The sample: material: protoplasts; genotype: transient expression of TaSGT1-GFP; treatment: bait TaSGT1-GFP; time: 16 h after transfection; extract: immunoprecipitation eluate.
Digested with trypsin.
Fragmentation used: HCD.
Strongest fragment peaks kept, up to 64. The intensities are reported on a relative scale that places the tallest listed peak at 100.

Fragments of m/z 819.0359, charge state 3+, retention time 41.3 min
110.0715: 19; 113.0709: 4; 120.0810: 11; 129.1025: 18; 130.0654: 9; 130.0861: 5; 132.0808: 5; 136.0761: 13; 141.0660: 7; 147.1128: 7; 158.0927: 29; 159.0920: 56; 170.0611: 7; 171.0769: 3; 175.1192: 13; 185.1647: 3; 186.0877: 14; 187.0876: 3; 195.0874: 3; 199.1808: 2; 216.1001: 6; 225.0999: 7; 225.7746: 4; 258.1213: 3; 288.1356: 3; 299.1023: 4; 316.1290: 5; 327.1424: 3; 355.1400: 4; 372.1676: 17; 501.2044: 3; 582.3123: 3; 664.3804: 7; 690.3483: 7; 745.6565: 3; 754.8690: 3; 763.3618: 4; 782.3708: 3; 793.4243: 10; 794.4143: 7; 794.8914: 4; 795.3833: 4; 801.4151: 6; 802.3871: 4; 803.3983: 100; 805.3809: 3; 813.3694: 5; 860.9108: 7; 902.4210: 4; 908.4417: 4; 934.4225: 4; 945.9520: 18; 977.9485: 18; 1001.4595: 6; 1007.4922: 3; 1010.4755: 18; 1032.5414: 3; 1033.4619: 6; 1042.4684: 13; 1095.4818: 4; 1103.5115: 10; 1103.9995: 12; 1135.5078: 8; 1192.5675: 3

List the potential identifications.
NAWESM(+15.99)DPESERVDEYGLGVR (prob. 99%)

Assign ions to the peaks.
- imm Y, 136.0761
- a2, 158.0927
- imm W, 159.0920
- y1, 175.1192
- b2, 186.0877
- int(WE-CO), 288.1356
- int(WE), 316.1290
- b3-NH3, 355.1400
- b3, 372.1676
- b4, 501.2044
- y10 2+, 582.3123
- y6, 664.3804
- y12 2+, 690.3483
- y13 2+, 754.8690
- y7, 793.4243
- y14-NH3 2+, 794.8914
- y14 2+, 803.3983
- y15 2+, 860.9108
- y8, 908.4417
- y16 2+, 934.4225
- y17-CH4SO 2+, 945.9520
- y17 2+, 977.9485
- y18-H2O 2+, 1033.4619
- y18 2+, 1042.4684
- y19-CH4SO 2+, 1103.5115
- y19 2+, 1135.5078

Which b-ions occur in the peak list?
b2, b3 and b4.

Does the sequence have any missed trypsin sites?
The enzyme failed to cut after R12, giving a count of 1.